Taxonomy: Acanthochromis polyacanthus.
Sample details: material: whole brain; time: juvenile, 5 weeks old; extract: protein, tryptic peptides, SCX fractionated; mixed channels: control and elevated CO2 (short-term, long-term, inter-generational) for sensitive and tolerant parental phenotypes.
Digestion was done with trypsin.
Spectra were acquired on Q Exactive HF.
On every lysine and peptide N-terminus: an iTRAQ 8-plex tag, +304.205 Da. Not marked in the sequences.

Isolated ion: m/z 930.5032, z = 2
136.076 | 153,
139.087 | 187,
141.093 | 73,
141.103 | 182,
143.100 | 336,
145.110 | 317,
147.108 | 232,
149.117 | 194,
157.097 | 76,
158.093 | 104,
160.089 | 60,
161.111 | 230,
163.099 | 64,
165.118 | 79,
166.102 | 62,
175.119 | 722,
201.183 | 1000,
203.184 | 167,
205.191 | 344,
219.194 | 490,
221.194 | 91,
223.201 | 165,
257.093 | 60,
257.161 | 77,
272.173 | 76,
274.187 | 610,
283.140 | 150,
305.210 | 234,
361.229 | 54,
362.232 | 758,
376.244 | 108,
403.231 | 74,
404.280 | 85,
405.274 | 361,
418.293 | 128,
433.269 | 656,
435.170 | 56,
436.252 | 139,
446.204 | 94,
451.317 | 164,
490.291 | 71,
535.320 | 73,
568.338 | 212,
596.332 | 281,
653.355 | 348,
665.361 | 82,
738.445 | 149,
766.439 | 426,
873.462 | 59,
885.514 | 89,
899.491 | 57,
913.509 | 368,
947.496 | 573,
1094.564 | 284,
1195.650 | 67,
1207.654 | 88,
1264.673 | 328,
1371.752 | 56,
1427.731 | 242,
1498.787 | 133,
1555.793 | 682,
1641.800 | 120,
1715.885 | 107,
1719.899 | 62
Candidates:
1. GAYGLFPANYVEVR (99%)
Mods: only the fixed ones; Theoretical neutral mass: 1858.9884 Da; Intensity explained: 52%; Protein match: Cortactin (A0A3Q1FUY5); Organism: Acanthochromis polyacanthus; Precursor neutral mass: 1858.992 Da; Stretches of unproven order: P7-N9, Y10-V11
Fragment ions: {"y1": 175.119, "y2": 274.187, "y3": 403.231, "y5": 665.361, "y8": 947.496, "y9": 1094.564, "y10": 1207.654, "y11": 1264.673, "y12": 1427.731, "b1": 362.232, "b2": 433.269, "b3": 596.332, "b4": 653.355, "b5": 766.439, "b6": 913.509, "b9": 1195.650, "y1-NH3": 158.093, "y2-NH3": 257.161, "a2": 405.274, "a3": 568.338, "a5": 738.445, "a6": 885.514, "int(PAN)": 283.140, "int(PANY)": 446.204, "imm. Y": 136.076}